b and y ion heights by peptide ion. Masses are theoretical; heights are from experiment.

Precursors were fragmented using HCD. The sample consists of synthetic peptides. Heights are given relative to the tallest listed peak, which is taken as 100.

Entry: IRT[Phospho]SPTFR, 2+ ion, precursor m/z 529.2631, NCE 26
175.119:36 = y1
270.192:19 = b2
451.206:51 = b3
472.721:22 = y7^2+
538.238:16 = b4
607.320:100 = y5
736.339:8 = b6
788.334:7 = y6
883.407:12 = b7

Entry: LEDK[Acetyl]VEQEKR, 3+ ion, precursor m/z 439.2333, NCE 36
152.111:2 = y2^2+
175.119:47 = y1
243.134:9 = b2
303.214:25 = y2
345.182:3 = y5^2+
394.717:6 = y6^2+
432.257:20 = y3
479.769:12 = y7^2+
528.266:4 = b4
537.283:7 = y8^2+
560.315:44 = y4
601.804:2 = y9^2+
689.358:100 = y5
788.426:76 = y6
958.532:6 = y7

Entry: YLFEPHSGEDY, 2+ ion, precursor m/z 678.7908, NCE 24
182.081:6 = y1
277.155:50 = b2
297.108:4 = y2
424.223:7 = b3
540.717:13 = y9^2+
553.266:8 = b4
570.204:2 = y5
588.254:4 = b10^2+
597.259:4 = y10^2+
707.263:3 = y6
787.377:1 = b6
804.316:40 = y7
874.409:1 = b7
931.431:2 = b8
933.358:18 = y8
1060.473:4 = b9
1080.427:100 = y9
1175.500:6 = b10
1193.511:8 = y10

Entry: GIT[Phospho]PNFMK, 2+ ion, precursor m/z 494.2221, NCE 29
147.113:26 = y1
171.113:15 = b2
278.153:9 = y2
318.662:13 = y5^2+
352.127:20 = b3
425.222:21 = y3
539.265:14 = y4
636.317:100 = y5
817.331:16 = y6

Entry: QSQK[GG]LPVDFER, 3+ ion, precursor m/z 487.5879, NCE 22
175.119:4 = y1
216.098:2 = b2
293.651:2 = b4^2+
304.162:1 = y2
333.166:3 = y5^2+
350.193:17 = b5^2+
381.693:72 = y6^2+
398.719:4 = b6^2+
438.235:3 = y7^2+
448.253:5 = b7^2+
451.230:8 = y3
559.304:2 = y8^2+
566.257:43 = y4
586.294:5 = b4
623.333:3 = y9^2+
665.325:19 = y5
666.849:2 = y10^2+
699.378:13 = b5
762.378:100 = y6

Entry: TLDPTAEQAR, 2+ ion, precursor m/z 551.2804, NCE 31
175.119:10 = y1
215.139:31 = b2
246.156:3 = y2
330.166:23 = b3
338.175:1 = y6^2+
374.215:4 = y3
386.701:52 = y7^2+
444.215:11 = y8^2+
503.257:11 = y4
574.294:18 = y5
675.342:16 = y6
772.395:100 = y7
887.422:64 = y8

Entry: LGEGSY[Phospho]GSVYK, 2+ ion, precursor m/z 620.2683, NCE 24
147.113:18 = y1
171.113:41 = b2
300.155:41 = b3
310.176:31 = y2
357.177:10 = b4
409.245:7 = y3
442.184:9 = y7^2+
444.209:4 = b5
470.694:22 = y8^2+
496.277:4 = y4
535.216:69 = y9^2+
553.298:22 = y5
563.726:77 = y10^2+
687.239:3 = b6
796.328:19 = y6
831.292:1 = b8
883.360:25 = y7
930.360:6 = b9
940.381:100 = y8
1069.424:12 = y9
1093.424:4 = b10
1126.445:47 = y10

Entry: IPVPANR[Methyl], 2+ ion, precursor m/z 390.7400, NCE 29
189.135:9 = y1
211.144:13 = b2
236.137:16 = y4^2+
303.178:1 = y2
310.213:2 = b3
334.198:7 = y6^2+
374.215:7 = y3
471.267:100 = y4
570.336:15 = y5
667.389:20 = y6

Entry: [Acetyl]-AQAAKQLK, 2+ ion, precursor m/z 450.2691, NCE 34
147.113:42 = y1
242.114:90 = b2
260.197:16 = y2
294.197:4 = y5^2+
313.151:43 = b3
329.716:13 = y6^2+
377.216:4 = b7^2+
384.188:23 = b4
388.255:20 = y3
393.745:15 = y7^2+
516.350:28 = y4
587.388:59 = y5
640.341:18 = b6
658.425:100 = y6
753.425:4 = b7
786.483:10 = y7